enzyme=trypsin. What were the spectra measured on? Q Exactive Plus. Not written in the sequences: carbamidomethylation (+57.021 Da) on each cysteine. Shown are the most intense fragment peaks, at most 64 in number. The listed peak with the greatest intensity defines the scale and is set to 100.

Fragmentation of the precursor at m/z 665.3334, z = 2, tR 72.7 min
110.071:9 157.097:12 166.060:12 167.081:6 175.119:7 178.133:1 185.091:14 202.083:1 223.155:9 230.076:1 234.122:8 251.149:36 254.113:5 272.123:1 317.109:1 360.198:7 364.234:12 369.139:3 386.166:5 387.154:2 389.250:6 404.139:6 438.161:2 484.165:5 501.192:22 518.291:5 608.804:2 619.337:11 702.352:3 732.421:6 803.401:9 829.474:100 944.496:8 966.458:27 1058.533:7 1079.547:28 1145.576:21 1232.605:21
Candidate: PSSNDPLTETIR
Confidence: 0.99
Monoisotopic mass: 1328.6572 Da; Mass error: -3.7 ppm; Share of listed intensity explained: 62%; Termini: one end was not made by the enzyme; Residues whose order the peaks leave open: T10-I11
Interpreted peaks:
110.071 9 unassigned
157.097 12 a2
166.060 12 unassigned
167.081 6 b2-H2O
175.119 7 y1
178.133 1 unassigned
185.091 14 b2
202.083 1 internal SN
223.155 9 unassigned
230.076 1 internal ND
234.122 8 unassigned
251.149 36 unassigned
254.113 5 b3-H2O
272.123 1 b3
317.109 1 internal SND
360.198 7 unassigned
364.234 12 unassigned
369.139 3 b4-NH3
386.166 5 b4
387.154 2 unassigned
389.250 6 y3
404.139 6 internal SSND
438.161 2 unassigned
484.165 5 b5-NH3
501.192 22 b5
518.291 5 y4
608.804 2 unassigned
619.337 11 y5
702.352 3 unassigned
732.421 6 y6
803.401 9 unassigned
829.474 100 y7
944.496 8 y8
966.458 27 unassigned
1058.533 7 y9
1079.547 28 unassigned
1145.576 21 y10
1232.605 21 y11